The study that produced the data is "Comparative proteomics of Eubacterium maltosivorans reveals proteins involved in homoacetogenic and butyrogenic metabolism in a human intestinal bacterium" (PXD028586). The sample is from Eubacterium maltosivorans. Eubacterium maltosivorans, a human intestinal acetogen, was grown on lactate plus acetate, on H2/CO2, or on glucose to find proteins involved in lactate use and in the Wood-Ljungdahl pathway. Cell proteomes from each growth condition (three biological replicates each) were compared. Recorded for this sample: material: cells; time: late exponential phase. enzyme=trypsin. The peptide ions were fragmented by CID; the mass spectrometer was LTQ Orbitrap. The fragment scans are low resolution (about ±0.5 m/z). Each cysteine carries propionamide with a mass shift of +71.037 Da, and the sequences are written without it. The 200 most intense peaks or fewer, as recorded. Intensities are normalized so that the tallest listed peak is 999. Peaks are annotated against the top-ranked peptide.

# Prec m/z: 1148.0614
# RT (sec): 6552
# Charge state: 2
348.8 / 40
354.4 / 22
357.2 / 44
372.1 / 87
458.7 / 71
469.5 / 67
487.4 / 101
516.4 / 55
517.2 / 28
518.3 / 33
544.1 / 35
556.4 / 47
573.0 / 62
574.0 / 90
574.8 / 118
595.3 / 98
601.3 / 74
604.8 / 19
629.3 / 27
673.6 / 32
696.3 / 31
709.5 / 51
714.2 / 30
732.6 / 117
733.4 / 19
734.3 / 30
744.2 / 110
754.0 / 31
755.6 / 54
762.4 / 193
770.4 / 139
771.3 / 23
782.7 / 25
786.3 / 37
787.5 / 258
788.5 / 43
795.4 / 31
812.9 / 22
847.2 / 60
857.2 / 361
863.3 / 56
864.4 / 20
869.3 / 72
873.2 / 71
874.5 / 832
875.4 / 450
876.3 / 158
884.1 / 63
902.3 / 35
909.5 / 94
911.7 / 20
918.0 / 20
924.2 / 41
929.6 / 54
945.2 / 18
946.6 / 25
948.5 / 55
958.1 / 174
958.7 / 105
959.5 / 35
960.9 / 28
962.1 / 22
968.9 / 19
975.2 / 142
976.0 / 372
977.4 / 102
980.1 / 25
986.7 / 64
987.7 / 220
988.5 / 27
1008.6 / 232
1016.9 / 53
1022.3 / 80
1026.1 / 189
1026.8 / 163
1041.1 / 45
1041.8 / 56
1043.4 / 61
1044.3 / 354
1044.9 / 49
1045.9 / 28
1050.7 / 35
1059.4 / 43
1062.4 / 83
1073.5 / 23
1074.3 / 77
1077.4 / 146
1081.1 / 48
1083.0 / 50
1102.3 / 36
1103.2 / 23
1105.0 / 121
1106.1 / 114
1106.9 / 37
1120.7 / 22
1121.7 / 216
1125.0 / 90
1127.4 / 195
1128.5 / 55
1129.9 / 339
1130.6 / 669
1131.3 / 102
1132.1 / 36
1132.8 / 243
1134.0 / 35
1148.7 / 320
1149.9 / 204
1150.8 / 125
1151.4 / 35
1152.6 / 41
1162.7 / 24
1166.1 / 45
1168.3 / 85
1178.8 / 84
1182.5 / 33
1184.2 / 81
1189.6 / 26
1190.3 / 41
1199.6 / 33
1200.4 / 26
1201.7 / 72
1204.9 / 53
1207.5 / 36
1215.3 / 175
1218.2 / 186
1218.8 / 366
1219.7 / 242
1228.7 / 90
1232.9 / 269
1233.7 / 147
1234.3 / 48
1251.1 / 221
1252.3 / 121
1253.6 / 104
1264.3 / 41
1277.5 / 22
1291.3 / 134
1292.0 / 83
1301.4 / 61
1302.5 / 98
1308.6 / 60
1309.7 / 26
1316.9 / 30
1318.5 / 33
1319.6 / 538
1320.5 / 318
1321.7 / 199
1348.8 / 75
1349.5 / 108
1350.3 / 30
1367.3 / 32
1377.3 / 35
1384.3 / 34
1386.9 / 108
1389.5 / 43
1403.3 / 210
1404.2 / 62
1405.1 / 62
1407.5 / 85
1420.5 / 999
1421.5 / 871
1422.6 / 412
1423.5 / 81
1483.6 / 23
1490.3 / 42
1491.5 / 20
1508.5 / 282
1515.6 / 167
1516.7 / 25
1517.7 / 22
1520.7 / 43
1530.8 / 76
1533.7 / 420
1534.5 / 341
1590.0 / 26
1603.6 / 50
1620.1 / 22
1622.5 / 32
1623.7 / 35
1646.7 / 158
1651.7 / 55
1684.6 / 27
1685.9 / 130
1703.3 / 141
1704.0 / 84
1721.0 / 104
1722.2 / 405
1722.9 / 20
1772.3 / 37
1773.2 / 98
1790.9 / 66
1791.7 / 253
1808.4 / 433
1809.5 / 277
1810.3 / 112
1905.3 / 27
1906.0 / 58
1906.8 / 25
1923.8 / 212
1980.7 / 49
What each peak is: {"372.1": "y4", "487.4": "y5 +N[+0.9840]", "787.5": "y8 +NVS", "874.5": "y9 +S", "1044.3": "y11 +GL", "1218.8": "y12 +C", "1319.6": "y13 +T", "1420.5": "y14 +T", "1533.7": "y15 +L", "1646.7": "y16 +L", "1704.0": "y17 +G", "976.0": "y19++ +DM", "1026.1": "y20++ +T", "762.4": "b7", "1077.4": "b10 +LTT", "1308.6": "b12 +CG", "1923.8": "b18", "770.4": "y8-NH3", "1302.5": "y13-NH3", "1515.6": "y15-H2O", "1685.9": "y17-H2O", "744.2": "b7-H2O", "1059.4": "b10-H2O", "1790.9": "b17-H2O", "1791.7": "b17-NH3", "734.3": "a7", "948.5": "a9", "574.0": "y6 or b5-H2O", "771.3": "y8-NH3 13C", "788.5": "y8 13C", "1219.7": "y12 13C", "1309.7": "b12 13C", "1320.5": "y13 13C", "1421.5": "y14 13C"}
Top hit: MITDMGLLTTCGLSNVSN[+0.9840]GAPK - 95%
Mods: deamidation on N18
Precursor error: +5.5 ppm
Intensity explained: 35%
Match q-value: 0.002
Order taken from the database: M1-I2, D4-M5, N15-S17, G19-K22